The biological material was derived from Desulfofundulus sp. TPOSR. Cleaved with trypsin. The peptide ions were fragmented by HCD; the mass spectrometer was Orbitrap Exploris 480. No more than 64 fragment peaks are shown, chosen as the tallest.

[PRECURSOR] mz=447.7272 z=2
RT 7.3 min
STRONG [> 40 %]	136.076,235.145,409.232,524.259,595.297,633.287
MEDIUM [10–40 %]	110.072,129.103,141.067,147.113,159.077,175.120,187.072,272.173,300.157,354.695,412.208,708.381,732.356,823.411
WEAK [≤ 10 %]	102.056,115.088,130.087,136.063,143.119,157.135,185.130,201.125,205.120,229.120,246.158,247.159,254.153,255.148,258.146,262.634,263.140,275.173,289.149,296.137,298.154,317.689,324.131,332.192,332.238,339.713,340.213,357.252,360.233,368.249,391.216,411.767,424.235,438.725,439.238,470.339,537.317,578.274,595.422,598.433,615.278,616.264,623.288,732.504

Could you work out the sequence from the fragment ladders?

The precursor, m/z 447.7272 with charge state 2+, has neutral mass 893.440 Da.

Here is the y series, read from the C-terminus and starting from water plus a proton (19.018):
y1 175.120: +156.102 = R
y2 272.173: +97.053 = P
y3 409.232: +137.059 = H
y4 524.259: +115.027 = D
y5 595.297: +71.038 = A
y6 708.381: +113.084 = L/I
y7 823.411: +115.030 = D
From the final y ion to the full peptide (MH+): 71.04 = A

Here is the b series, read from the N-terminus and starting from a proton (1.007):
b ion 187.072: +186.065 = a gap, perhaps W, or A + D, or E + G
b ion 300.157: +113.085 = L/I
b ion 623.288: +323.131 = a gap, perhaps H + W
From the last b ion up to MH+ less water: 253.15 = a gap, perhaps P + R

ADLADHPR, calculated mass 893.436 Da, is the peptide that was matched. The steps do not tell L from I, so the letters chosen there are not shown by the ladders.

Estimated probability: 99%
Peaks accounted for: 175.120 y1, 272.173 y2, 409.232 y3, 524.259 y4, 262.634 y4++, 595.297 y5, 298.154 y5++, 708.381 y6, 354.695 y6++, 823.411 y7, 412.208 y7++, 187.072 b2, 300.157 b3, 623.288 b6, 255.148 y2-NH3, 578.274 y5-NH3, 289.149 y5-H2O++, 159.077 a2, 438.725 precursor-H2O++, 157.135 int(LA-CO), 185.130 int(LA), 201.125 int(DL-CO), 229.120 int(DL), 324.131 int(ADH), 110.072 H immonium